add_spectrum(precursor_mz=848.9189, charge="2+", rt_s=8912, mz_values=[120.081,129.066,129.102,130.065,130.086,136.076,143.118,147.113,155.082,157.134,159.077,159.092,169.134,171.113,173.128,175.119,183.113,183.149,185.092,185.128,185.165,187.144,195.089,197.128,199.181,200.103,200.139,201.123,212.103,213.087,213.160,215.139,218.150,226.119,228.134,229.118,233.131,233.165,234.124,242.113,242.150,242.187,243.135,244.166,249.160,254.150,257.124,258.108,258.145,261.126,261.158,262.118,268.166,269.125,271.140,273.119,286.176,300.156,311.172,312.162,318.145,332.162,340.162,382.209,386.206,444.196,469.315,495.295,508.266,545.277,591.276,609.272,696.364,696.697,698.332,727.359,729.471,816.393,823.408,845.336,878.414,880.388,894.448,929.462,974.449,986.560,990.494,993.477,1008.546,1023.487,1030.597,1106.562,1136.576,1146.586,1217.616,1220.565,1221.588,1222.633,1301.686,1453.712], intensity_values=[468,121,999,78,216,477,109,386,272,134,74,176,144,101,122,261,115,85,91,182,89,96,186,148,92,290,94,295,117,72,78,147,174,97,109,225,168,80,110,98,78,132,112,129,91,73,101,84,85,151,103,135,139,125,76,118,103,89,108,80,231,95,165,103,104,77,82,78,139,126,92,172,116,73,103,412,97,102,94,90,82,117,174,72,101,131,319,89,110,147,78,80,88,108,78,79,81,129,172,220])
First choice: SGVEAFILGDVPM[Oxidation]M[Oxidation]AK, 90%
Calculated mass: 1695.8212 Da; Matched intensity: 29%; Bond coverage: 7 of 15; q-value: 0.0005; Species: Homo sapiens; Order not fixed by the main ion series: S1-V3, E4-F6, G9-V11, P12-M14
Annotated peaks:
120.081: imm F
129.102: y1-H2O
130.086: y1-NH3
147.113: y1
200.139: y2-H2O
201.123: y2-NH3
218.150: y2
226.119: b3-H2O
300.156: internal VEA
545.277: y10-NH3++
591.276: b6
609.272: y5
727.359: y13++
816.393: y8-CH4SO
880.388: y8
993.477: y9
1106.562: y10
1453.712: y13

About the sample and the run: The sample under study is from Homo sapiens. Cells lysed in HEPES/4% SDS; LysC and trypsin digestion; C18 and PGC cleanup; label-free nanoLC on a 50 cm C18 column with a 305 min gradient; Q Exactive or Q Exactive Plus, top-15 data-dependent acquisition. Experimental condition: strain: SUM159; material: cancer cells; resistance: MZ1-resistant; extract: total proteome. Digestion: trypsin. Fragmented using HCD.